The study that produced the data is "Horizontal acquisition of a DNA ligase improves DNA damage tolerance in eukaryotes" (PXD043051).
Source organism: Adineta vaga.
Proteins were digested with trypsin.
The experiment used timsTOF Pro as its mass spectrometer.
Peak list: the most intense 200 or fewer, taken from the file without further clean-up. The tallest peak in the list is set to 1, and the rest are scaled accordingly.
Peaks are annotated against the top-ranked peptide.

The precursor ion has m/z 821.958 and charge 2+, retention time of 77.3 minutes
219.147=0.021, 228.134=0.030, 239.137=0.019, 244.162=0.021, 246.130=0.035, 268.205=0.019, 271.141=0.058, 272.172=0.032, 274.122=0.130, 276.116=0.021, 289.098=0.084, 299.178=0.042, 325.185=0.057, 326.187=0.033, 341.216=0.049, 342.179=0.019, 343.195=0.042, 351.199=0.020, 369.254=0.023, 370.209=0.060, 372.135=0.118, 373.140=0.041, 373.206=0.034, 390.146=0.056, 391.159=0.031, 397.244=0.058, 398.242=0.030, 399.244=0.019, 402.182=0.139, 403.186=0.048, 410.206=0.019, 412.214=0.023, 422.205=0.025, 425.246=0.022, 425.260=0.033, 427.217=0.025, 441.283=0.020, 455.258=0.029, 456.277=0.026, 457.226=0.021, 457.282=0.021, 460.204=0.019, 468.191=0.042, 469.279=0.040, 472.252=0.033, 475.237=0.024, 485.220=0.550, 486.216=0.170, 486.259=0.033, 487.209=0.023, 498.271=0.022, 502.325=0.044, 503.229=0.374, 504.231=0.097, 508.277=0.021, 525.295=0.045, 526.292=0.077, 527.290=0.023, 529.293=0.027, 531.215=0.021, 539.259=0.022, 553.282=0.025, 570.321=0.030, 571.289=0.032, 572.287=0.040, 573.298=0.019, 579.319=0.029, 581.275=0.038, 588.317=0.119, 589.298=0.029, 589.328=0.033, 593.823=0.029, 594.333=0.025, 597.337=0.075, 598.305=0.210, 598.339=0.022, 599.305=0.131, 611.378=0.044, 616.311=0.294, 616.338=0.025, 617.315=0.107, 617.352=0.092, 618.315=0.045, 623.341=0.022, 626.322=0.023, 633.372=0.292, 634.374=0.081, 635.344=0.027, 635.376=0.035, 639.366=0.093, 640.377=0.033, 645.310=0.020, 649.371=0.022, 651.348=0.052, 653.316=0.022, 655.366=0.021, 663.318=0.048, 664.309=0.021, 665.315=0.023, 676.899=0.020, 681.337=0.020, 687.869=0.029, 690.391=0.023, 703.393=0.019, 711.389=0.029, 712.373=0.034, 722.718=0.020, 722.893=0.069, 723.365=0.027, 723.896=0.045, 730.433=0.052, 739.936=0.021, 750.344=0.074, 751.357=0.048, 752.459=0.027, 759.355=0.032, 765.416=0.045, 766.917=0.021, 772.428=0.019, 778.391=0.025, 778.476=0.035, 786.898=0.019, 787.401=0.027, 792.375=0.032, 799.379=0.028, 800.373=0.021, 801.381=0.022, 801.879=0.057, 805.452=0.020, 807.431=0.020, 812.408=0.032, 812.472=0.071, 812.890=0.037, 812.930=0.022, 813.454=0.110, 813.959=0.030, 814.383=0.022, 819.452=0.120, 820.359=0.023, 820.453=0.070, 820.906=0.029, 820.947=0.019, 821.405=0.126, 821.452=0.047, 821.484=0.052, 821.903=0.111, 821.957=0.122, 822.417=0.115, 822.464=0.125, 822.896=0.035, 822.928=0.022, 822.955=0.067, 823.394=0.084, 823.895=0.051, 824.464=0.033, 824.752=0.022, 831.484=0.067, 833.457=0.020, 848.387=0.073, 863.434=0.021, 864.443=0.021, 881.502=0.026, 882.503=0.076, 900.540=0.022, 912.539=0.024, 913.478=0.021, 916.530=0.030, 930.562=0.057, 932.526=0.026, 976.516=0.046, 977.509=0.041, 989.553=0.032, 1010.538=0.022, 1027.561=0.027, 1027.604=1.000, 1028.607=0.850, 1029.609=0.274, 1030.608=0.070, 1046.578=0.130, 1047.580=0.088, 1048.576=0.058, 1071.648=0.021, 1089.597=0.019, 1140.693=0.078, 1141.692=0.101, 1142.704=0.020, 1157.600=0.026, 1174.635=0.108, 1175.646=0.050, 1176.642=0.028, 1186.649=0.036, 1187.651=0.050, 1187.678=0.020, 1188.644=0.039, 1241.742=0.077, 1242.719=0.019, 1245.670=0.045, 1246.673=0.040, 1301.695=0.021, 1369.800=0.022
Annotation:
| m/z | ion |
|---|---|
| 633.372 | y5 |
| 819.452 | y6 +W |
| 932.526 | y7 +L |
| 989.553 | y8 +G |
| 1046.578 | y9 +G |
| 1174.635 | y10 +Q |
| 1245.670 | y11 +A |
| 623.341 | y11++ |
| 722.893 | y14++ +AGA |
| 772.428 | y15++ +V |
| 398.242 | b5 |
| 469.279 | b6 +A |
| 597.337 | b7 +Q |
| 711.389 | b9 +GG |
| 824.464 | b10 +L |
| 1010.538 | b11 +W |
| 616.338 | y5-NH3 |
| 1157.600 | y10-NH3 |
| 579.319 | b7-H2O |
| 807.431 | b10-NH3 |
| 1089.597 | b12-H2O |
| 441.283 | a6 |
| 813.454 | prec-NH3++ |
| 821.957 | prec++ |
| 598.339 | b7 isotope |
| 634.374 | y5 isotope |
| 635.376 | y5 2nd isotope |
| 813.959 | prec-NH3++ isotope |
| 820.453 | y6 isotope |
| 822.464 | prec++ isotope |
| 1047.580 | y9 isotope |
| 1048.576 | y9 2nd isotope |
| 1175.646 | y10 isotope |
| 1176.642 | y10 2nd isotope |
| 1246.673 | y11 isotope |
Call: VVAGAAQGGLWPTIFR
Chance of being right: 99%
Molecular formula: C77H119N21O19 | Calculated mass: 1641.8991 Da | Explained intensity: 17% | Cleavages seen: 9 of 15 | Neutral mass: 1641.901 Da